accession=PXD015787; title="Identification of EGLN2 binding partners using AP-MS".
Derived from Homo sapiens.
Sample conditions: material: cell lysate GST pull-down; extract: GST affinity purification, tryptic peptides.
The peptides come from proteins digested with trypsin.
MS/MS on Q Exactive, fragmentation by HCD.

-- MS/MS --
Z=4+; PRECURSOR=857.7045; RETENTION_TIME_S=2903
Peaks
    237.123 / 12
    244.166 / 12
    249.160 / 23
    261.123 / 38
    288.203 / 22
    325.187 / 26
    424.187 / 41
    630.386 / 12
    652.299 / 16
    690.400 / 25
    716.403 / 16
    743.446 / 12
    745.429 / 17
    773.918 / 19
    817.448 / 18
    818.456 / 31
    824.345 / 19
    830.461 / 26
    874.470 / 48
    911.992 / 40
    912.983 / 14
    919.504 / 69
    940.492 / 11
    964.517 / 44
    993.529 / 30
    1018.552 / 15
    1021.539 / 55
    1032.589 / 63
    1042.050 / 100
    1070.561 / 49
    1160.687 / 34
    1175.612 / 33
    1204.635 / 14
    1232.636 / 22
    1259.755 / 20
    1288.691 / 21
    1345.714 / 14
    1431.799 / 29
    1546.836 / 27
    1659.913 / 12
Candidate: K[Carbamidomethyl]FELGLEFPNLPYYIDGDVKLTQSMAIIR
Certainty: outside chance, 35%
Other contenders: [Carbamidomethyl]-KFELGLEFPNLPYYIDGDVKLTQSMAIIR [outside chance, 20%]; KFE[Carbamidomethyl]LGLEFPNLPYYIDGDVKLTQSMAIIR [outside chance, 15%]; something else [outside chance, 30%]
Positional isomers that this scan does not fully resolve.
Neutral mass: 3426.789 Da
Peak annotations (top candidate): 261.123 (int(PY)), 288.203 (y2), 325.187 (int(PNL)), 424.187 (int(PYY)), 630.386 (y11++), 652.299 (int(PYYID)), 690.400 (y6), 716.403 (y13++), 745.429 (b6), 773.918 (y14++), 818.456 (y7), 830.461 (y15++), 874.470 (b7), 911.992 (y16++), 919.504 (y8), 993.529 (y17++), 1021.539 (b8), 1032.589 (y9), 1042.050 (y18++), 1160.687 (y10), 1204.635 (a10), 1232.636 (b10), 1259.755 (y11), 1345.714 (b11), 1431.799 (y13), 1546.836 (y14), 1659.913 (y15)